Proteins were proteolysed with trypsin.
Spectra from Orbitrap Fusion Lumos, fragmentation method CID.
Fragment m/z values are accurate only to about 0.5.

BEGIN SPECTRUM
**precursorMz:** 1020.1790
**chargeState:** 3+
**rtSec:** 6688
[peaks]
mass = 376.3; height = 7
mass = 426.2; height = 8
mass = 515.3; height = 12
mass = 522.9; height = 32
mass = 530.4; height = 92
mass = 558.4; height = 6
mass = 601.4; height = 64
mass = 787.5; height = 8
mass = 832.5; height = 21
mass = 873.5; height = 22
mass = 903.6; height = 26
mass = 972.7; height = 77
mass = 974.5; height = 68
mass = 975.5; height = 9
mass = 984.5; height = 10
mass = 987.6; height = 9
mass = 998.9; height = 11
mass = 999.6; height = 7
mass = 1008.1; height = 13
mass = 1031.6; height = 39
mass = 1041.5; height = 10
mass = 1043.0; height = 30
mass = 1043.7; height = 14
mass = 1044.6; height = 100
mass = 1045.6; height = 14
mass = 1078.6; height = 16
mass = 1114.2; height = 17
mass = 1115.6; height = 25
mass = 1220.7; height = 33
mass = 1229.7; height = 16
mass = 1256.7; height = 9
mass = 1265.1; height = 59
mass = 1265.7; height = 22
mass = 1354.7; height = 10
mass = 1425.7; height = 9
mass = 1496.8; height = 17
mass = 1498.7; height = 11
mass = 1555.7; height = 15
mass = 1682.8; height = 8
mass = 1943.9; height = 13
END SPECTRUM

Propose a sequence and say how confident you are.
(+229.16)-TEDSGLAAGPPEAAGENFAPC(+57.02)SVAPGK(+229.16) [99%]

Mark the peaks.
1044.6 -> y8 | 530.4 -> y3 | 972.7 -> b18^2+ | 974.5 -> b8 | 601.4 -> y4 | 1265.1 -> b24^2+ | 1031.6 -> b9 | 1220.7 -> b23-H2O^2+ | 522.9 -> y8^2+ | 1043.0 -> y19^2+ | 903.6 -> b7 | 1115.6 -> y9 | 832.5 -> b6 | 1114.2 -> y21^2+ | 1496.8 -> b14 | 1078.6 -> y20^2+ | 1229.7 -> b23^2+ | 1045.6 -> y8 13C | 1008.1 -> b19^2+ | 1943.9 -> b18 | 998.9 -> b19-H2O^2+ | 1354.7 -> b12 | 975.5 -> b8 13C | 1425.7 -> b13 | 787.5 -> y6 | 1682.8 -> b16 | 376.3 -> y1 | 558.4 -> y9^2+

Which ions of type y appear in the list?
y1, y3, y4, y6, y8, y9, y19, y20 and y21.